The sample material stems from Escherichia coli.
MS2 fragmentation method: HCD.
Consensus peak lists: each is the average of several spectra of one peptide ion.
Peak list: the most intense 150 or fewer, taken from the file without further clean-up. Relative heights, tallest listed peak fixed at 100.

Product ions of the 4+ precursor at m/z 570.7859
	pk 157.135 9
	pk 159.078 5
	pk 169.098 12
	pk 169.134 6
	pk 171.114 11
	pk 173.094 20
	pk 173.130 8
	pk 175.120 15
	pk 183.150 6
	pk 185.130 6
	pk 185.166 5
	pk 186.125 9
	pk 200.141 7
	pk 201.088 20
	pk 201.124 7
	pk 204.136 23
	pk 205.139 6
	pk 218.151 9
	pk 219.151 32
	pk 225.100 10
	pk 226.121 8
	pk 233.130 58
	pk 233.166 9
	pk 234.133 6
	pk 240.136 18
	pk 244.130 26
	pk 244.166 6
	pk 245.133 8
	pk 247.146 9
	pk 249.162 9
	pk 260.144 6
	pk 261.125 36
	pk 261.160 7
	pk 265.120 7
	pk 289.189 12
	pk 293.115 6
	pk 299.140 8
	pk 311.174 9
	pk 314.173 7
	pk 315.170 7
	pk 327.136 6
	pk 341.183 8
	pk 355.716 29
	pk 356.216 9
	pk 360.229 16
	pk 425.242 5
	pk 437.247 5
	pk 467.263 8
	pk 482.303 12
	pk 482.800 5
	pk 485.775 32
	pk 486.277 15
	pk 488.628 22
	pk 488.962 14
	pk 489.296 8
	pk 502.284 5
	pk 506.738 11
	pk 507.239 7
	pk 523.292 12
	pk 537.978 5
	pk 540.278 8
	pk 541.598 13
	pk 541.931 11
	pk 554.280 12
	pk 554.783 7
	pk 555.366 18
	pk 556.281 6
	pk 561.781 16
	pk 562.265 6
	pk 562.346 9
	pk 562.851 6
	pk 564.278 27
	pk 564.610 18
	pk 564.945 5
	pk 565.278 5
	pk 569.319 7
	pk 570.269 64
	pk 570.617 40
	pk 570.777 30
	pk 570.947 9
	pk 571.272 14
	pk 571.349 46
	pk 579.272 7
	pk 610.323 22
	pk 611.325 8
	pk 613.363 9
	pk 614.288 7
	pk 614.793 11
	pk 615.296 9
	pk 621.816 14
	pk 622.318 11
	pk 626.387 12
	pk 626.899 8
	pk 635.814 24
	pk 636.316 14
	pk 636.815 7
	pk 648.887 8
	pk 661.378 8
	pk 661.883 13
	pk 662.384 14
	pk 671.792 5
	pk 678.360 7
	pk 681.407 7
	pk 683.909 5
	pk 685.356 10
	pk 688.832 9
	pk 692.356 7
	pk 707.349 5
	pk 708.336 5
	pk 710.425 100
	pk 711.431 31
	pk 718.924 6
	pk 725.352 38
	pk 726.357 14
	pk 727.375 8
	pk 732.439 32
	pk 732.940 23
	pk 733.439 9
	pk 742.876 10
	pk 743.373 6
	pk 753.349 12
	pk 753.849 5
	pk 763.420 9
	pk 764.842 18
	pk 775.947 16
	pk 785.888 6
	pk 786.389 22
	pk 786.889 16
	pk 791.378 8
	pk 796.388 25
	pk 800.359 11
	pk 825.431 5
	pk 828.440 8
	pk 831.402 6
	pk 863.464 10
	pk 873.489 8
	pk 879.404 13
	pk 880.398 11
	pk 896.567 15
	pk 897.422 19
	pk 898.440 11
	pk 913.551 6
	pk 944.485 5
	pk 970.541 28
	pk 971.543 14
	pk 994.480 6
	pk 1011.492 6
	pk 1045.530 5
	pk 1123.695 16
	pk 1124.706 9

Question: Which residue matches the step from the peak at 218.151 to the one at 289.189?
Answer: Observed 71.038, residue mass 71.037, matched to alanine (A).

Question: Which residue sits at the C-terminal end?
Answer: K, lysine.

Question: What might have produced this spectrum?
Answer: MKEGQEKIYYITADSYAAAK
Match probability: 0.99

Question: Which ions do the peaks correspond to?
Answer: 200.141: y2-H2O, 201.124: y2-NH3, 218.151: y2, 260.144: b2, 289.189: y3, 360.229: y4, 523.292: y5, 554.280: b9++, 554.783: b9++ 13C, 610.323: y6, 611.325: y6 13C, 635.814: b10++, 636.316: b10++ 13C, 636.815: b10++ 13C2, 692.356: b11++, 725.352: y7, 726.357: y7 13C, 742.876: b12++, 743.373: b12++ 13C, 796.388: y8, 831.402: b7, 944.485: b8